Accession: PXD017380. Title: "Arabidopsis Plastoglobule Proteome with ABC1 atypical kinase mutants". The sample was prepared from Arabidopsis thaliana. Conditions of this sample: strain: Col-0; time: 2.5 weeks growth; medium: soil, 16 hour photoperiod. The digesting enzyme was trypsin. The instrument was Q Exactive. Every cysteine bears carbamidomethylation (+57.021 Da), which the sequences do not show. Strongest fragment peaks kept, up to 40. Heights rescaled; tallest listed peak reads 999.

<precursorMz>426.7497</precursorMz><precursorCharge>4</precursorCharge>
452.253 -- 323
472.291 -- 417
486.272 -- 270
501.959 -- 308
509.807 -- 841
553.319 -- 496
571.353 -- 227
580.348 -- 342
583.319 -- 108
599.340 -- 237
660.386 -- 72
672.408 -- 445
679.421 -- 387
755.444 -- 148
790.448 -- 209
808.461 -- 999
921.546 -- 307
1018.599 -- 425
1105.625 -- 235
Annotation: 452.253 y4 | 580.348 y5 | 679.421 y6 | 808.461 y7 | 921.546 y8 | 1018.599 y9 | 509.807 y9(2+) | 1105.625 y10 | 553.319 y10(2+) | 501.959 y14(3+) | 790.448 y7-18
Putative peptide: SIGKNVSPIEVKFTGK
Confidence in the match: 0.99
Not ruled out: nothing close
PTMs: none | Monoisotopic mass: 1702.9618 Da | Share of listed intensity explained: 72% | Backbone bonds with an ion: 8 of 15 | Precursor neutral mass: 1702.970 Da | Residues the ladder does not order: S1-I2, G3-V6, F13-K16